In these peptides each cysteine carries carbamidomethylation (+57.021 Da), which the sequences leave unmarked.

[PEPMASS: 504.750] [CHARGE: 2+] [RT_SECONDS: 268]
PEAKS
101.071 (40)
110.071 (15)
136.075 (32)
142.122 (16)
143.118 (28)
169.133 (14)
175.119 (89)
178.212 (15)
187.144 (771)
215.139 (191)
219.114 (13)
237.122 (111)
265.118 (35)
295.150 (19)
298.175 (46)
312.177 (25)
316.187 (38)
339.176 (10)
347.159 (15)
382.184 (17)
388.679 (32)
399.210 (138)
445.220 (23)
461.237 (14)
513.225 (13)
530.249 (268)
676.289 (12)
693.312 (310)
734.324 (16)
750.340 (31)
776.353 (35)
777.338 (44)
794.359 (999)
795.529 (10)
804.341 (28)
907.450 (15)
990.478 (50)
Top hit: TLTYMSHR
Match confidence: very high, 99%
Other contenders: n/a
Modified residues: none
Chemical formula: C43H69N13O13S
Calculated monoisotopic mass: 1007.4859 Da
Matched intensity: 92%
Cleavages seen: 7 of 7
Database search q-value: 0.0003
Order not shown by the fragments: none
Annotated peaks: 175.119 = y1 +R, 312.177 = y2 +H, 399.210 = y3 +S, 530.249 = y4 +M, 693.312 = y5 +Y, 347.159 = y5(2+), 794.359 = y6 +T, 907.450 = y7 +L, 215.139 = b2 +TL, 316.187 = b3 +T, 295.150 = y2-NH3, 382.184 = y3-NH3, 513.225 = y4-NH3, 676.289 = y5-NH3, 776.353 = y6-H2O, 777.338 = y6-NH3, 388.679 = y6-H2O(2+), 445.220 = y7-H2O(2+), 298.175 = b3-H2O, 461.237 = b4-H2O, 187.144 = a2, 237.122 = int TY-CO, 265.118 = int TY, 110.071 = Imm-H, 136.075 = Imm-Y

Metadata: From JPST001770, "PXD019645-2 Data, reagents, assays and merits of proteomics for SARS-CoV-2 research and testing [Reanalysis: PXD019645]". The sample was digested using trypsin. The experiment used Orbitrap Fusion Lumos as its mass spectrometer.